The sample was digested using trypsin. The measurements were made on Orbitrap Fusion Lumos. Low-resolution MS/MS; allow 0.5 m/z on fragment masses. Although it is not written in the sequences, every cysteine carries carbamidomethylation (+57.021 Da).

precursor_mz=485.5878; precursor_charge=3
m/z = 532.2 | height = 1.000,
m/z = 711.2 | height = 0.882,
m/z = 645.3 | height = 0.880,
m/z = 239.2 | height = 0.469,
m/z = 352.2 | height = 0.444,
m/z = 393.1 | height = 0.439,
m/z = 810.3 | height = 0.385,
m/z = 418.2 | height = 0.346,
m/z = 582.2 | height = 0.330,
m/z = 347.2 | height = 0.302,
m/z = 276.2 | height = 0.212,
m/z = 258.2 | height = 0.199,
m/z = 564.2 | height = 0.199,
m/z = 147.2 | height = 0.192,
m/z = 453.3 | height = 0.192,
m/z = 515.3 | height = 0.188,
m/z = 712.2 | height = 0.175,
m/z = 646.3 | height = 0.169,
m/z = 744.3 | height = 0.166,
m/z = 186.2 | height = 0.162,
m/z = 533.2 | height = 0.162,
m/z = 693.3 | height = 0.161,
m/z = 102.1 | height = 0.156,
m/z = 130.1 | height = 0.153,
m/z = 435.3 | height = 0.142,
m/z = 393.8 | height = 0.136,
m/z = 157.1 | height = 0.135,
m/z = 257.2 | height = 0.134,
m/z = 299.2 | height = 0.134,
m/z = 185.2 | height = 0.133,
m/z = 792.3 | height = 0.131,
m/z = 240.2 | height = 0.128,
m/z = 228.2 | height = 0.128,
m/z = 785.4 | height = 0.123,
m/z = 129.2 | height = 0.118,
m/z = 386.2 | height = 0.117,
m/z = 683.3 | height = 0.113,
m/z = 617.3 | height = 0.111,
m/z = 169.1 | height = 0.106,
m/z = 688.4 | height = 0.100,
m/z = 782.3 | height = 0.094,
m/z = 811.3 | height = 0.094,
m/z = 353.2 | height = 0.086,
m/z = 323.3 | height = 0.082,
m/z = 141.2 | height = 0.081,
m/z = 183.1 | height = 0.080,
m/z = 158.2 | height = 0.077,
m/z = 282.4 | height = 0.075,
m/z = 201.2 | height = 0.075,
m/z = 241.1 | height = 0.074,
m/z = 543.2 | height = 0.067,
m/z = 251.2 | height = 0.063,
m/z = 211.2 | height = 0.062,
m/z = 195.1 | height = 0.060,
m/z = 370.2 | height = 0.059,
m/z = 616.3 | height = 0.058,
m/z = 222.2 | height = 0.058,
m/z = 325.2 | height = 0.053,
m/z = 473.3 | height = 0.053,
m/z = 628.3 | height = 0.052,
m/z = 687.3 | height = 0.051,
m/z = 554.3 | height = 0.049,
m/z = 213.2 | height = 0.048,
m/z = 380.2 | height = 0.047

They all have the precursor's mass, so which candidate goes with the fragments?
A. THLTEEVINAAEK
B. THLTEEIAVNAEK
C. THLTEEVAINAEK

Option A, THLTEEVINAAEK.

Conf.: 99%
Marked peaks:
* 147.2 = y1
* 276.2 = y2
* 347.2 = y3
* 418.2 = y4
* 532.2 = y5
* 645.3 = y6
* 323.3 = y6++
* 744.3 = y7
* 239.2 = b2
* 352.2 = b3
* 453.3 = b4
* 582.2 = b5
* 711.2 = b6
* 810.3 = b7
* 129.2 = y1-H2O
* 130.1 = y1-NH3
* 258.2 = y2-H2O
* 515.3 = y5-NH3
* 628.3 = y6-NH3
* 435.3 = b4-H2O
* 564.2 = b5-H2O
* 211.2 = a2
* 554.3 = a5
* 353.2 = b3 M+1
* 533.2 = y5 M+1
* 646.3 = y6 M+1
* 712.2 = b6 M+1
* 811.3 = b7 M+1